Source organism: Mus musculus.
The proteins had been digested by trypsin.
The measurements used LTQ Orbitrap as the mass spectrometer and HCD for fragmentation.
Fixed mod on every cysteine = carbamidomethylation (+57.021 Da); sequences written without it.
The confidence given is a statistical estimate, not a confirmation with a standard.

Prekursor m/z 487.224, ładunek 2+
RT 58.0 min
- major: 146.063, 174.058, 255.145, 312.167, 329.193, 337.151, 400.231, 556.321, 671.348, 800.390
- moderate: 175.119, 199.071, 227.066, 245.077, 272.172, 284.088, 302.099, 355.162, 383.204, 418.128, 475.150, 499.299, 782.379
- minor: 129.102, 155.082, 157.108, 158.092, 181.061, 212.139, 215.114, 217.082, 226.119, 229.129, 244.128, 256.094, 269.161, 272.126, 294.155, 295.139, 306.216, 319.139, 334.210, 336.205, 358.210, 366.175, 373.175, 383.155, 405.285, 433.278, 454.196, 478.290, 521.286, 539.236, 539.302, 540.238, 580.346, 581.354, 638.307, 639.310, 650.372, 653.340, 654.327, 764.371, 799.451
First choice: [Acetyl]-MEDGVAGPR
Est. probability: 99%
Organism: Mus musculus
Residues the ladder does not order: none
Fragment annotation: 400.231 y4, 556.321 y6, 671.348 y7, 800.390 y8, 146.063 a1, 329.193 y3, 174.058 b1, 255.145 y2-NH3, 312.167 y3-NH3, 782.379 y8-H2O, 227.066 int ED-H2O, 383.204 y4-NH3, 302.099 int EDG, 245.077 int ED, 175.119 y1, 284.088 int EDG-H2O, 499.299 y5, 475.150 b4, 272.172 y2, 418.128 b3, 217.082 int ED-CO, 158.092 y1-NH3, 226.119 int AGP, 653.340 y7-H2O, 272.126 int DGV, 654.327 y7-NH3, 155.082 int GP, 157.108 y1-H2O